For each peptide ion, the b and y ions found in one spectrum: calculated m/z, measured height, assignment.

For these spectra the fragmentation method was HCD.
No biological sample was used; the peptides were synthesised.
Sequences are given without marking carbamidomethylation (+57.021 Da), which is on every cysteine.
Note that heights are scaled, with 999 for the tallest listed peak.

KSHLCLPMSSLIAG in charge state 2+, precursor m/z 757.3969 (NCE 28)
147.076	60	y2
216.134	20	b2
260.160	110	y3
353.193	20	b3
373.245	30	y4
418.726	30	b7^2
460.277	10	y5
466.277	50	b4
484.246	80	b8^2
527.762	90	b9^2
571.278	619	b10^2
626.308	60	b5
627.820	999	b11^2
684.362	589	b12^2
719.881	350	b13^2
739.392	310	b6
775.402	60	y8
888.486	20	y9
967.485	60	b8
1054.517	40	b9
1141.549	140	b10
1254.633	290	b11
1367.717	20	b12

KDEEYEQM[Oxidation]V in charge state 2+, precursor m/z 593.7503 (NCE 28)
118.086	170	y1
244.129	110	b2
265.122	869	y2
333.142	10	b5^2
373.172	130	b3
393.180	230	y3
397.664	190	b6^2
461.693	380	b7^2
502.214	310	b4
522.223	70	y4
535.211	999	b8^2
665.278	480	b5
685.286	80	y5
794.320	470	b6
922.379	839	b7
1069.414	240	b8

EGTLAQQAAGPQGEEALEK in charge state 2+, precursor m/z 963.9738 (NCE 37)
147.113	220	y1
187.071	220	b2
276.155	300	y2
288.119	659	b3
389.239	200	y3
401.203	110	b4
460.277	549	y4
472.240	230	b5
500.751	50	y9^2
589.319	450	y5
600.299	70	b6
718.362	150	y6
728.357	60	b7
775.383	629	y7
799.394	60	b8
903.442	80	y8
1000.495	589	y9
1057.516	999	y10
1128.553	679	y11
1199.590	529	y12
1327.649	100	y13
1455.707	60	y14
1526.745	90	y15

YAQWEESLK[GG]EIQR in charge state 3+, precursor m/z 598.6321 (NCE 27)
175.119	270	y1
235.108	639	b2
303.178	310	y2
363.166	350	b3
394.225	380	y5^2
416.262	380	y3
450.767	200	y6^2
494.283	240	y7^2
545.304	939	y4
549.246	100	b4
558.804	170	y8^2
623.325	190	y9^2
678.288	80	b5
689.817	30	b10^2
716.365	999	y10^2
780.394	460	y11^2
787.442	729	y5
807.331	50	b6
815.913	500	y12^2
894.363	80	b7
900.526	160	y6
987.558	320	y7
1116.601	270	y8
1245.643	180	y9
1431.723	70	y10

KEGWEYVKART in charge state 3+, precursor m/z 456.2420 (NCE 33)
120.066	32	y1
238.153	149	y4^2
258.145	64	b2
276.167	96	y2
287.687	149	y5^2
315.166	21	b3
315.648	11	b5^2
347.204	617	y3
369.219	234	y6^2
433.740	138	y7^2
475.299	999	y4
501.246	53	b4
526.780	96	y8^2
546.280	32	b9^2
555.291	393	y9^2
574.367	383	y5
619.812	372	y10^2
630.288	159	b5
737.430	266	y6
793.352	85	b6
866.473	159	y7
892.420	11	b7

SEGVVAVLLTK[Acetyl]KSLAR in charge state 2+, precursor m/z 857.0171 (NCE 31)
175.119	90	y1
217.082	140	b2
246.156	40	y2
274.103	440	b3
359.240	50	y3
373.172	440	b4
446.272	160	y4
472.240	130	b5
479.806	30	y8^2
536.348	60	y9^2
543.277	250	b6
574.367	150	y5
585.882	90	y10^2
621.401	190	y11^2
642.346	120	b7
670.935	330	y12^2
720.469	40	y13^2
744.473	190	y6
748.980	170	y14^2
755.430	70	b8
813.501	10	y15^2
845.520	529	y7
868.514	20	b9
958.604	679	y8
1071.688	999	y9
1170.757	629	y10
1241.794	849	y11
1340.862	500	y12
1496.952	40	y14

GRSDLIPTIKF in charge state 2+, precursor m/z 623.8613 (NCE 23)
166.086	30	y1
294.181	410	y2
370.208	20	b7^2
407.265	50	y3
416.189	50	b4
420.732	40	b8^2
477.274	50	b9^2
529.273	40	b5
541.322	50	b10^2
605.366	350	y5
642.357	739	b6
718.450	10	y6
739.410	10	b7
831.534	40	y7
840.457	270	b8
953.541	999	b9
1081.636	30	b10

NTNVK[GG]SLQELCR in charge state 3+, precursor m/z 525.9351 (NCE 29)
175.119	150	y1
216.098	440	b2
224.620	30	y3^2
330.141	100	b3
335.150	310	y2
353.171	70	y5^2
409.713	60	y6^2
429.209	130	b4
436.235	20	b7^2
448.234	470	y3
574.298	529	y8^2
577.276	999	y4
623.832	290	y9^2
671.347	50	b5
680.854	110	y10^2
705.335	959	y5
731.378	90	y11^2
758.379	60	b6
818.419	190	y6
871.463	20	b7
905.451	529	y7
1147.589	130	y8

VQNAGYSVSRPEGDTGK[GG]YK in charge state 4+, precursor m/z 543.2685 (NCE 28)
147.113	70	y1
228.134	280	b2
305.171	20	y4^2
310.176	80	y2
342.177	100	b3
355.695	60	y5^2
413.214	70	b4
451.225	100	y11^3
470.236	180	b5
484.248	30	y12^3
513.258	60	y13^3
552.314	60	y3
554.767	20	y9^2
609.336	190	y4
632.818	50	y10^2
633.299	120	b6
648.313	80	y17^3
676.334	999	y11^2
691.000	20	y18^3
710.383	110	y5
720.331	50	b7
725.868	569	y12^2
769.384	979	y13^2
850.916	130	y14^2
879.426	280	y15^2
914.945	70	y16^2
1108.527	30	y9